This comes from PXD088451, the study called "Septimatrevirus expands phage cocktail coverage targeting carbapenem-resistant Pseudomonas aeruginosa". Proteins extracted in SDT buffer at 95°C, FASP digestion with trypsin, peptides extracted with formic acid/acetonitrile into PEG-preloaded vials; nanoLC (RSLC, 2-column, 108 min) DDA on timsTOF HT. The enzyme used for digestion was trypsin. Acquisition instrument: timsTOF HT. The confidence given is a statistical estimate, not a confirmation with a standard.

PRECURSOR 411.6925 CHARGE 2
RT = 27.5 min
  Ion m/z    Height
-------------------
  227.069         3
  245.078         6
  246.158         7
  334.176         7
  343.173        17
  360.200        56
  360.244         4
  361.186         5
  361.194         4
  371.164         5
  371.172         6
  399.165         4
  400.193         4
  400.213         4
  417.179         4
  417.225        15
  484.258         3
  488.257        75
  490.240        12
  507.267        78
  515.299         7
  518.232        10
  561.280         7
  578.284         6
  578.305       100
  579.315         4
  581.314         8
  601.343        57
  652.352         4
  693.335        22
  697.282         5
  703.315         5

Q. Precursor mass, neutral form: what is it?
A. Multiplying (m/z − 1.00728) by 2 gives a neutral mass of 821.370 Da.

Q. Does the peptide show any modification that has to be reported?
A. No reportable modification.

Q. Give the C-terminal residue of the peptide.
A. That is arginine (R).

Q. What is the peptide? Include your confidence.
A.
1. EDAFNAR (confidence 99%)

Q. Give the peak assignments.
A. 227.069 = b2-H2O; 245.078 = b2; 246.158 = y2; 343.173 = y3-NH3; 360.200 = y3; 490.240 = y4-NH3; 507.267 = y4; 561.280 = y5-NH3; 578.305 = y5; 693.335 = y6

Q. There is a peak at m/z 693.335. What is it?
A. Assignment for m/z 693.335: y6, i.e. the last 6 residues (DAFNAR), charge 1+.

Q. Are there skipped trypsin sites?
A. Zero missed sites.

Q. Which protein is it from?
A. Minor head protein (A0AB39AIH1, Pseudomonas phage), residues 320 to 326.